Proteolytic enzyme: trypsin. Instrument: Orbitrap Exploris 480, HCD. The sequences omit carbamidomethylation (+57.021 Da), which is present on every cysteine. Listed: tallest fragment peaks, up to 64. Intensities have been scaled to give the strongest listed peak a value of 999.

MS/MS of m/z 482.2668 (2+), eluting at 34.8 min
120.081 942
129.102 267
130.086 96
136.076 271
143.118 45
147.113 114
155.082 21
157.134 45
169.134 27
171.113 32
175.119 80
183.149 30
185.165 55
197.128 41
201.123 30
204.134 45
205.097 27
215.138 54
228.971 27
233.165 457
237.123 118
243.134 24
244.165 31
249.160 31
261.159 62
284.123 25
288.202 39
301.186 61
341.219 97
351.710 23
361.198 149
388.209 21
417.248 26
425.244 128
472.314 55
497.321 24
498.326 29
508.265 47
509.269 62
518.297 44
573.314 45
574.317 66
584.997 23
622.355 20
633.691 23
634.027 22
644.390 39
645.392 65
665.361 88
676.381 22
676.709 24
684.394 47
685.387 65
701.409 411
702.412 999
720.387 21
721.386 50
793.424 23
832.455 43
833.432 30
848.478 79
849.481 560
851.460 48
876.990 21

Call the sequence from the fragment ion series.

Taking the precursor at m/z 482.2668 with its charge of 2+, we get a neutral mass of 962.519 Da.

In the y series, reading runs from the C-terminus and begins at water plus a proton (19.018):
y1 175.119: +156.101 = R
y2 288.202: +113.083 = L/I
y3 417.248: +129.046 = E
y4 518.297: +101.049 = T
y5 665.361: +147.064 = F
y6 793.424: +128.063 = Q
Beyond the last y ion, up to the whole peptide (MH+): 170.10 = perhaps A + V, or G + L/I (order unknown)

The steps fix (170.10 Da)QFTELR, where a mass stands for residues that they leave open. L is written for L/I.

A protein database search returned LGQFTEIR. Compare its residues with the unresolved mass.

- LG: calculated 170.106, observed 170.10
The peptide's calculated mass is 962.519 Da.

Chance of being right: 99%
Identified fragments:
| m/z | ion |
|---|---|
| 175.119 | y1 |
| 288.202 | y2 |
| 417.248 | y3 |
| 518.297 | y4 |
| 665.361 | y5 |
| 793.424 | y6 |
| 171.113 | b2 |
| 388.209 | y6-18^2+ |
| 143.118 | a2 |
| 120.081 | Imm-F |
Probably co-isolated: LFGFRPPK/2 at m/z 481.28, with y1 147.113, y2 244.165, b2 261.159, y3 341.219, y4 497.321, y5 644.390, y6 701.409, y7 848.478